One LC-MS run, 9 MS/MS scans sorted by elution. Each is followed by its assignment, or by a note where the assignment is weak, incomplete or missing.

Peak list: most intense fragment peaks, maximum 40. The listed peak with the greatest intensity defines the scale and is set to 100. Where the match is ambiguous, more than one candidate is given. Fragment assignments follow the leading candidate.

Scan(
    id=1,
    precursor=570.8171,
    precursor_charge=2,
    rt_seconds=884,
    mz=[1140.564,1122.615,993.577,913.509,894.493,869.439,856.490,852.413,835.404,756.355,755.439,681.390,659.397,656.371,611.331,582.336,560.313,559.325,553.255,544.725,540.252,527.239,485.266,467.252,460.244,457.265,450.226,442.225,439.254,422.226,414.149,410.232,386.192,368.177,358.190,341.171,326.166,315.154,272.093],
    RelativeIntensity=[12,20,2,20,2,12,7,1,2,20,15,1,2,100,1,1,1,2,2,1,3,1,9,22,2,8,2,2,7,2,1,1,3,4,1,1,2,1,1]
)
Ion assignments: y4 = 460.244; y5 = 559.325; y6 = 656.371; y7 = 755.439; y8 = 856.490; y9 = 913.509; y9 2+ = 457.265; b6 = 485.266; b7 = 582.336; b8 = 681.390; b11 = 993.577; b6-H2O = 467.252; b10-NH3 2+ = 439.254
Top candidate: GGIGTVPVGRVE
Estimated confidence: 99%
Formula: C49H85N15O16
Source protein: Elongation factor 1-alpha (eef-1A.1, P53013)
Protein's organism: Caenorhabditis elegans

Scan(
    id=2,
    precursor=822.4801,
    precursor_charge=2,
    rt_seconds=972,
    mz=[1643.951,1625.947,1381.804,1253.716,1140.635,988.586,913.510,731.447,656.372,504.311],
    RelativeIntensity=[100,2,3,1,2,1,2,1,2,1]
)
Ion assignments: y6 = 656.372; y9 = 913.510; y12 = 1140.635; y13 = 1253.716; y14 = 1381.804; b4 = 504.311; b7 = 731.447; b10 = 988.586; precursor = 1643.951
Top candidate: VYKIGGIGTVPVGRVE
Estimated confidence: 90%
Formula: C75H126N20O21
Source protein: Elongation factor 1-alpha (eef-1A.1, P53013)
Protein's organism: Caenorhabditis elegans

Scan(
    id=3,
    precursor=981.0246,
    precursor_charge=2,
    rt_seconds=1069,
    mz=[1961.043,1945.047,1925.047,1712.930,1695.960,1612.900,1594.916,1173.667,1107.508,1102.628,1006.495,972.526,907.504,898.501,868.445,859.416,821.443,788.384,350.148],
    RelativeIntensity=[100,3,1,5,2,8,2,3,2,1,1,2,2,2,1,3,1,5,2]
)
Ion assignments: y7 = 788.384; y8 = 859.416; y9 = 1006.495; b10 = 1102.628; b11 = 1173.667; b16 = 1712.930; b17 2+ = 907.504; b17-H2O 2+ = 898.501; precursor-NH3 2+ = 972.526; precursor = 1961.043
Top candidate: IIKPGM[+15.9949]VVTFAPQNVTTE
Estimated confidence: 85%
Formula: C88H145N21O27S
Source protein: Elongation factor 1-alpha (eef-1A.1, P53013)
Protein's organism: Caenorhabditis elegans

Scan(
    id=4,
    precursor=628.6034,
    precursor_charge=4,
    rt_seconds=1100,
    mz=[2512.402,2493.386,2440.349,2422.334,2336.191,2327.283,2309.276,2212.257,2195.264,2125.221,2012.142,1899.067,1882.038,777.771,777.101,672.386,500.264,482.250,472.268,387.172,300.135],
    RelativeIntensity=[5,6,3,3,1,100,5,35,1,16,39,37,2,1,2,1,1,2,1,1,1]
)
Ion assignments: y16 = 1899.067; y17 = 2012.142; y18 = 2125.221; y19 = 2212.257; y20 = 2327.283; y21 = 2440.349; y16-NH3 = 1882.038; y20-H2O = 2309.276
Top candidate: ALDSIIPPQRPTDRPLRLPLQD
Estimated confidence: 90%
Formula: C111H187N33O33
Source protein: Elongation factor 1-alpha (eef-1A.1, P53013)
Protein's organism: Caenorhabditis elegans

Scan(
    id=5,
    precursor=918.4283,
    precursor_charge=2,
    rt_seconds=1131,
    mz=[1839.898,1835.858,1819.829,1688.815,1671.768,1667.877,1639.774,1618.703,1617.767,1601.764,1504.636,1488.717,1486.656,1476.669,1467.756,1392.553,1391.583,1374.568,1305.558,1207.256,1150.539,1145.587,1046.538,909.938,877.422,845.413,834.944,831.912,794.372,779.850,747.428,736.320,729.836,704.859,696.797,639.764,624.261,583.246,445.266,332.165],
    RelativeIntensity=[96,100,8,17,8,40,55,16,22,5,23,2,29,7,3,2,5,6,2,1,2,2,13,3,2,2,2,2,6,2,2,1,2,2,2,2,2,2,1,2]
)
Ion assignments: y4 = 445.266; y14 = 1601.764; b12 = 1391.583; b14 = 1617.767; b15 = 1688.815; b12-NH3 = 1374.568; b13-H2O = 1486.656; b15-NH3 = 1671.768
Top candidate: SM[+15.9949]DNNRNLDLDSIIAE
Estimated confidence: 60%

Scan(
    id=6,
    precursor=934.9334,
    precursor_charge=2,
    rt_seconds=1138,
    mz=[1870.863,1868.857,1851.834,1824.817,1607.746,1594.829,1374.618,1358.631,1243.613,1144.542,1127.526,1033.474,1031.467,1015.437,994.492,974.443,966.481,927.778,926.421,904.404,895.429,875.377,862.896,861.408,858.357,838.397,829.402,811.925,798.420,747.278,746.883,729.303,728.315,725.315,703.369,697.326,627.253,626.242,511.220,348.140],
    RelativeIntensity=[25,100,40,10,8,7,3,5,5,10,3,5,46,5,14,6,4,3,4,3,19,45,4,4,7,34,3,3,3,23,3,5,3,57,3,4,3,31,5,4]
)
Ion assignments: y7 = 747.278; y8 = 875.377; y9 = 974.443; y10 = 1031.467; y11 = 1144.542; y12 = 1243.613; y13 = 1358.631; b4 = 511.220; b5 = 626.242; b6 = 725.315; b7 = 838.397; b8 = 895.429; b9 = 994.492; b14 2+ = 746.883; b15 = 1607.746; b16 2+ = 861.408; y8-NH3 = 858.357; y11-NH3 = 1127.526; y16-NH3 2+ = 862.896; precursor-NH3 2+ = 926.421; precursor = 1868.857
Top candidate: [+26.0157]-TGYYDVLGVKPDASDNE
Estimated confidence: 85%
Source protein: DNaJ domain (Prokaryotic heat shock protein) (dnj-12, O45502)
Protein's organism: Caenorhabditis elegans

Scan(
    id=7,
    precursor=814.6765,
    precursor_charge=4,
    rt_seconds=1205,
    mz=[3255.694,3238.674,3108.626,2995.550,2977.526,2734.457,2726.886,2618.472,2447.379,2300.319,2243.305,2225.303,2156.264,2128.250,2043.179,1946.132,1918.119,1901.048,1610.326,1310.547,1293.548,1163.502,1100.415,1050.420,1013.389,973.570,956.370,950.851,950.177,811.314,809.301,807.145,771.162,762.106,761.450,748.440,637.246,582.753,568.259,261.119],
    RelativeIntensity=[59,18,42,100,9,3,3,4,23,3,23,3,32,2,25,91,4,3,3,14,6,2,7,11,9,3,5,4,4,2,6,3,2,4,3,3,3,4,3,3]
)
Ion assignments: y5 = 637.246; y7 = 809.301; y8 = 956.370; y9 = 1013.389; y10 = 1100.415; y12 = 1310.547; b18 = 1946.132; b18 2+ = 973.570; b19 = 2043.179; b20 = 2156.264; b21 = 2243.305; b21 3+ = 748.440; b22 = 2300.319; b23 = 2447.379; b26 = 2734.457; b27 3+ = 950.177; b28 = 2995.550; b29 = 3108.626; y12-NH3 = 1293.548; b21-H2O = 2225.303; b28-H2O = 2977.526; precursor = 3255.694
Top candidate: VSGFIKKIGYNPKAVPFVPISGFN[+0.9840]GDNM[+15.9949]LE
Estimated confidence: 85%
Formula: C151H231N35O43S
Source protein: Elongation factor 1-alpha (eef-1A.1, P53013)
Protein's organism: Caenorhabditis elegans

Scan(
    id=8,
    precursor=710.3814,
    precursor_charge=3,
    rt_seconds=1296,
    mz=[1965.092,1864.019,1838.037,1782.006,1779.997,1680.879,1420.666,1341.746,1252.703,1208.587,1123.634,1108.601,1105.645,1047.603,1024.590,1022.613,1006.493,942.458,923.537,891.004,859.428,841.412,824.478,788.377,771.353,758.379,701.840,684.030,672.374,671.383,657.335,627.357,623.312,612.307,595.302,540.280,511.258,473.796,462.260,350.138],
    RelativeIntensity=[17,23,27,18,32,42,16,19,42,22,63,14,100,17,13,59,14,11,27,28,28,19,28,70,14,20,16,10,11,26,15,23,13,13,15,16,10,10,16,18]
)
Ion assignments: none
Top candidate: no peptide assigned

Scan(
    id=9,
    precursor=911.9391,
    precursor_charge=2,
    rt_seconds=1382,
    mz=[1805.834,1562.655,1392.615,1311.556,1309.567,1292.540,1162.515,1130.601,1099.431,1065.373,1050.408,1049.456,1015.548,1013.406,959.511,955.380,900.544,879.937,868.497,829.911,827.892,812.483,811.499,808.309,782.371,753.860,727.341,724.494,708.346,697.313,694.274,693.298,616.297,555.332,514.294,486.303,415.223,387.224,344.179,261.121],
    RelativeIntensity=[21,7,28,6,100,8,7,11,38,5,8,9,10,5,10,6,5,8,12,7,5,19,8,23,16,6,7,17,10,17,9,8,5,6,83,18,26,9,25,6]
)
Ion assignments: y6 = 694.274; y7 = 808.309; y8 = 955.380; y10 = 1099.431; y12 = 1309.567; b5 = 514.294; b9 = 868.497; b10 = 1015.548; y3-CH4SO = 344.179; y12-NH3 = 1292.540; a5 = 486.303; precursor-CH4SO 2+ = 879.937
Top candidate: AVPFVPISGFNGDNM[+15.9949]LE
Estimated confidence: 90%
Formula: C82H123N19O26S
Source protein: Elongation factor 1-alpha (eef-1A.1, P53013)
Protein's organism: Caenorhabditis elegans

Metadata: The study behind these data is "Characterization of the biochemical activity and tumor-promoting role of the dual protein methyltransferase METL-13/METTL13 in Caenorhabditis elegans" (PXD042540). Sample: Caenorhabditis elegans. The study tests whether the C. elegans METTL13 ortholog METL-13 methylates elongation factor EEF-1A at the N-terminal G2 and at K55, as the human enzyme does. EEF-1A was enriched from wild-type and metl-13(tm6870) mutant worm extracts, and its methylation was measured by LC-MS/MS. The protease used was Glu-C.